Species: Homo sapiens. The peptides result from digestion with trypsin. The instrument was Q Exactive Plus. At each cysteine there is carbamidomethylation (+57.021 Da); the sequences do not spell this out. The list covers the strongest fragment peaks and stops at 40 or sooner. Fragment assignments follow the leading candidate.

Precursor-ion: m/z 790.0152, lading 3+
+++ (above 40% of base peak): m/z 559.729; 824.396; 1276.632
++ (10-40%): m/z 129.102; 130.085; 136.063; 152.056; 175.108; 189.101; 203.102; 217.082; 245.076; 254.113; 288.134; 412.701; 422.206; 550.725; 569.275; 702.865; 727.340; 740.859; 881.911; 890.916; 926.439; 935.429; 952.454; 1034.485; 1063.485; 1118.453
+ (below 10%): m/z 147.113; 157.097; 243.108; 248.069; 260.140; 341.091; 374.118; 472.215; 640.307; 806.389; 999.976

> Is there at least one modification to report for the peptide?
Yes. Reportable: phosphorylation on S3.

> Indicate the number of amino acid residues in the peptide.
It contains 21 residues.

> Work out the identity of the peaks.
y(1)-H2O+ 129.102
y(1)-NH3+ 130.085
y(1)+ 147.113
a(2)+ 175.108
b(2)+ 203.102
int. ES 217.082
int. SC 248.069
y(2)-H2O+ 260.140
y(8)++ 412.701
y(4)+ 422.206
y(5)+ 569.275
y(6)+ 640.307
y(13)++ 702.865
y(7)+ 727.340
y(8)-H2O+ 806.389
y(8)+ 824.396
y(16)-H2O++ 881.911
y(16)++ 890.916
y(17)++ 926.439
y(9)-NH3+ 935.429
y(9)+ 952.454
y(18)++ 999.976
y(19)-H3PO4++ 1034.485
y(10)-NH3+ 1063.485
y(12)+ 1276.632

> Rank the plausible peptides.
{"TTS(+79.97)FAESCKPVQQPSAFGSMK": 0.98}

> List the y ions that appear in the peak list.
y1, y4, y5, y6, y7, y8, y9, y12, y13, y16, y17 and y18.

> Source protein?
Glycogen synthase kinase-3 beta (GSK3B, P49841), residues 7 to 27.

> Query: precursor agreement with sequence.
Compared with the calculated m/z (790.0165), the error amounts to -1.6 ppm.

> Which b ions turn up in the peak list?
b2.